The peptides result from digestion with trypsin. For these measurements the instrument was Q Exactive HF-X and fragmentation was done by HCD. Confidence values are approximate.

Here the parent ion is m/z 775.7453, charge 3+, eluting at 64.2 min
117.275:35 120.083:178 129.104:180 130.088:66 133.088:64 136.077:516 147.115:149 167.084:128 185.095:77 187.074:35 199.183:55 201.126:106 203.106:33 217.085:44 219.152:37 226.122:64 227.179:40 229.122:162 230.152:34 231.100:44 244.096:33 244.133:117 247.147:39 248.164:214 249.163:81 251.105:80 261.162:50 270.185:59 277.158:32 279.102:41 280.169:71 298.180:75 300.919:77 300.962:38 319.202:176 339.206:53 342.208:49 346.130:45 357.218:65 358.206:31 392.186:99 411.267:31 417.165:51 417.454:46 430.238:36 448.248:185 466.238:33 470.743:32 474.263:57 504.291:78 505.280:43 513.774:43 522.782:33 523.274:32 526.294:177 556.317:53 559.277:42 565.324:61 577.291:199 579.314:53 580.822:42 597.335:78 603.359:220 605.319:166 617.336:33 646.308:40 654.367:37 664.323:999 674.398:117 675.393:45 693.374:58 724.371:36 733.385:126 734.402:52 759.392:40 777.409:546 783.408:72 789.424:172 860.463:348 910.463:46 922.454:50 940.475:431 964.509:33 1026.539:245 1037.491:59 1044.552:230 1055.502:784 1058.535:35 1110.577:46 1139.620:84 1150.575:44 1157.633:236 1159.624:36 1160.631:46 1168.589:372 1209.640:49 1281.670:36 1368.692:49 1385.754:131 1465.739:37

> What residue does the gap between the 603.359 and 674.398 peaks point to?
The distance between the peaks is 71.039, which fits the residue mass of alanine (A), 71.037.

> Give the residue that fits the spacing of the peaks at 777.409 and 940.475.
A residue mass of 163.063, that of tyrosine (Y), matches the observed gap of 163.066.

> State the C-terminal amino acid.
Lysine, written K.

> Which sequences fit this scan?
DKIFVADAPSILDYLSEEATK
Reliability: very high
Other candidates: n/a

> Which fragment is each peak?
imm F 120.083
y1-H2O 129.104
y1-NH3 130.088
imm Y 136.077
y1 147.115
PS-H2O internal 167.084
PS internal 185.095
AD internal 187.074
IL-CO internal 199.183
SI internal 201.126
SE internal 217.085
FV-CO internal 219.152
b2-H2O 226.122
IL internal 227.179
LD internal 229.122
y2-H2O 230.152
b2 244.133
FV internal 247.147
y2 248.164
YL-CO internal 249.163
DY-CO internal 251.105
IF internal 261.162
YL internal 277.158
DY internal 279.102
PSI-H2O internal 280.169
PSI internal 298.180
y3 319.202
b3-H2O 339.206
ILD internal 342.208
SEE internal 346.130
b3 357.218
LDY internal 392.186
PSIL internal 411.267
SEEA internal 417.165
y4-H2O 430.238
y4 448.248
y8²⁺ 470.743
b4 504.291
b10-H2O²⁺ 513.774
b10²⁺ 522.782
PSILD internal 526.294
y5-H2O 559.277
y5 577.291
b5 603.359
y6-H2O 646.308
y6 664.323
b6 674.398
b13²⁺ 693.374
y13-H2O²⁺ 724.371
y13²⁺ 733.385
y7-H2O 759.392
y7 777.409
b7 789.424
b8 860.463
y8 940.475
b10-H2O 1026.539
y9-H2O 1037.491
b10 1044.552
y9 1055.502
b11-H2O 1139.620
y10-H2O 1150.575
b11 1157.633
y10 1168.589
y11 1281.670
b13 1385.754

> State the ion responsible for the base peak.
What appears at m/z 664.323 is y6, namely the last 6 residues (SEEATK), charge 1+.

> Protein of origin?
Histidine--tRNA ligase (hisS, A0ABS7V4L8, Leuconostoc gelidum), residues 218 to 238; number of other genes with the same peptide: 1.

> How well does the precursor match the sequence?
We calculate m/z 775.7335, so the error is +15.2 ppm.